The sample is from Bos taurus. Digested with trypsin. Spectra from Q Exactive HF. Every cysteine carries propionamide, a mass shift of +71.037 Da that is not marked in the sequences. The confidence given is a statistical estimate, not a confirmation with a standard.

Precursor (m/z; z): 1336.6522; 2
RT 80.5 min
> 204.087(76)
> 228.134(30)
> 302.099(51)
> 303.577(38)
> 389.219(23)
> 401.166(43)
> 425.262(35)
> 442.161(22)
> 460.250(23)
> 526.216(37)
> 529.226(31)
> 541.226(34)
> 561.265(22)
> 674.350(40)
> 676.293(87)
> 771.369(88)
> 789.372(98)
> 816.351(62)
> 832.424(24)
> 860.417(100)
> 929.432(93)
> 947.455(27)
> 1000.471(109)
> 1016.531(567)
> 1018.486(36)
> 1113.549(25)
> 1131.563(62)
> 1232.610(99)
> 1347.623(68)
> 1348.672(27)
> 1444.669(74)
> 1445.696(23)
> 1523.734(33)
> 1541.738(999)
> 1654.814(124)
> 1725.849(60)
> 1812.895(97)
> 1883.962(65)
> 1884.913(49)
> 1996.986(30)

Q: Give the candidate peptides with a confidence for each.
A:
  DADVQFLASALPPDTDPAFFEHLR: 0.99

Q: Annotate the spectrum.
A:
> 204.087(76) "?"
> 228.134(30) "int. VQ"
> 302.099(51) "b3"
> 303.577(38) "?"
> 389.219(23) "int. QFL"
> 401.166(43) "b4"
> 425.262(35) "y3"
> 442.161(22) "?"
> 460.250(23) "?"
> 526.216(37) "int. PPDTD"
> 529.226(31) "b5"
> 541.226(34) "?"
> 561.265(22) "?"
> 674.350(40) "?"
> 676.293(87) "b6"
> 771.369(88) "y13++"
> 789.372(98) "b7"
> 816.351(62) "?"
> 832.424(24) "a8"
> 860.417(100) "b8"
> 929.432(93) "b9-H2O"
> 947.455(27) "b9"
> 1000.471(109) "b10-H2O"
> 1016.531(567) "y8"
> 1018.486(36) "b10"
> 1113.549(25) "b11-H2O"
> 1131.563(62) "b11"
> 1232.610(99) "y10"
> 1347.623(68) "y11"
> 1348.672(27) "?"
> 1444.669(74) "y12"
> 1445.696(23) "?"
> 1523.734(33) "b15-H2O"
> 1541.738(999) "b15"
> 1654.814(124) "y14"
> 1725.849(60) "y15"
> 1812.895(97) "y16"
> 1883.962(65) "y17"
> 1884.913(49) "?"
> 1996.986(30) "y18"

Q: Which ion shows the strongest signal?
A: At m/z 1541.738: b15, corresponding to the first 15 residues (DADVQFLASALPPDT), charge 1+.

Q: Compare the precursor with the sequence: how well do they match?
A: Since the calculated m/z is 1336.6532, the error works out to -0.7 ppm.

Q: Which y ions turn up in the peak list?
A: y3, y8, y10, y11, y12, y13, y14, y15, y16, y17 and y18.